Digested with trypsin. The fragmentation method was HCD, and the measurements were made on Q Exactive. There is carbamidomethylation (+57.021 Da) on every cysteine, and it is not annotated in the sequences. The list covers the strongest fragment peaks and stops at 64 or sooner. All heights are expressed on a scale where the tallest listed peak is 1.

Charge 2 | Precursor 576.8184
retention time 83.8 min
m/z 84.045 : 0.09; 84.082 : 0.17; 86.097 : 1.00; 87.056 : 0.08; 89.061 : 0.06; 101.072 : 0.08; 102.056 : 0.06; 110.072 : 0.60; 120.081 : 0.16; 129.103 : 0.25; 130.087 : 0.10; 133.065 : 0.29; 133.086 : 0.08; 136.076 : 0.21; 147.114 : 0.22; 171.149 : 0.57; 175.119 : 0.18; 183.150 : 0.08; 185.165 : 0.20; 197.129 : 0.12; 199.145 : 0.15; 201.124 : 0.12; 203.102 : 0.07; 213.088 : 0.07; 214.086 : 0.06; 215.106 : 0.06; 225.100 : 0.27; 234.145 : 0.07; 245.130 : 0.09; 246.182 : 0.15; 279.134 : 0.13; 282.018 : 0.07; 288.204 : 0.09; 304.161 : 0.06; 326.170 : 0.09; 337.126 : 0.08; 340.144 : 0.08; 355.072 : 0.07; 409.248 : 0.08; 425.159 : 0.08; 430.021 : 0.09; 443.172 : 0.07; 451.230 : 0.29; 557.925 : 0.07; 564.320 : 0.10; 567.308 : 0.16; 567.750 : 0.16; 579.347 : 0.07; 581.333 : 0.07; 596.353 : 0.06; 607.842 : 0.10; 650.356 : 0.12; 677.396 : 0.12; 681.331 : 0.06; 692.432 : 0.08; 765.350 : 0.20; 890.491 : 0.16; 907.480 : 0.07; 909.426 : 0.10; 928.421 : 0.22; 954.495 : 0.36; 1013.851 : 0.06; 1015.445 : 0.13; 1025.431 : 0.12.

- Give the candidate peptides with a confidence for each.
  VVDM(ox)LAVYVK
Confidence: highly likely, 90%

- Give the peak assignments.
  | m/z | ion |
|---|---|
| 84.082 | imm. K-NH3 |
| 86.097 | imm. L/I |
| 129.103 | y1-H2O |
| 130.087 | y1-NH3 |
| 136.076 | imm. Y |
| 147.114 | y1 |
| 171.149 | a2 |
| 199.145 | b2 |
| 246.182 | y2 |
| 409.248 | y3 |
| 579.347 | y5 |
| 581.333 | b6-CH4SO |
| 692.432 | y6 |
| 954.495 | y8 |

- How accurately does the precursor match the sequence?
  m/z calculated: 576.8203. Resulting error: -3.3 ppm.

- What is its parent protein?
  rDNA transcriptional regulator POL5 (POL5, P39985), residues 851 to 860.